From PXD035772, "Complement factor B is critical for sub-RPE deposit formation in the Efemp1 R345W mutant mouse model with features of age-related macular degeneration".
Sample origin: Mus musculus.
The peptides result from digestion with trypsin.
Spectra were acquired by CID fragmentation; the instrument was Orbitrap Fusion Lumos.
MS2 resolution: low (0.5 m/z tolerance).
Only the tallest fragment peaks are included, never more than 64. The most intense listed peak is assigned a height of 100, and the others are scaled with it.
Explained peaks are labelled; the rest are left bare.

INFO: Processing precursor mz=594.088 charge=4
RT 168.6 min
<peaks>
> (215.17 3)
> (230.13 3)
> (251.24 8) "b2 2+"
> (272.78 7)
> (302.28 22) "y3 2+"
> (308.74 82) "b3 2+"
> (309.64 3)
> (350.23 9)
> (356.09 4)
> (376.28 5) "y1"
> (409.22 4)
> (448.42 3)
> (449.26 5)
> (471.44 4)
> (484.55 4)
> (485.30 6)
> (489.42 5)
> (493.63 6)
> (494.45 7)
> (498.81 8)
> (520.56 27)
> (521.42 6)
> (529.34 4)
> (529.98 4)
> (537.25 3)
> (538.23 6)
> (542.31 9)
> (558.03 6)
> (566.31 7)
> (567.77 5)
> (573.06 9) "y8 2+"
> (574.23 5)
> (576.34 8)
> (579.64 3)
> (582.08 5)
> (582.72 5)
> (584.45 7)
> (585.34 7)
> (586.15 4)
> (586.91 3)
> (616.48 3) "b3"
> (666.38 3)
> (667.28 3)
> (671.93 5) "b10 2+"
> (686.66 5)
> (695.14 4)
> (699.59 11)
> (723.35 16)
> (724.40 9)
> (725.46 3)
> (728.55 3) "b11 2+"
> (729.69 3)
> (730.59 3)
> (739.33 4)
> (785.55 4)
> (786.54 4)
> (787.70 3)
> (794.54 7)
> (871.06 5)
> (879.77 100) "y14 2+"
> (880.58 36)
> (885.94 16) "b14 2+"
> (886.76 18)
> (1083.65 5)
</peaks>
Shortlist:
1. (+229.16)-RDDPSGQMLLLLSDARK(+229.16) (95%)
Chemical formula: C96[13C]8H179N27[15N]2O31S
Theoretical neutral mass: 2372.3252 Da
Backbone bonds with an ion: 7 of 16
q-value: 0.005
Protein: Plectin (Plec, Q9QXS1)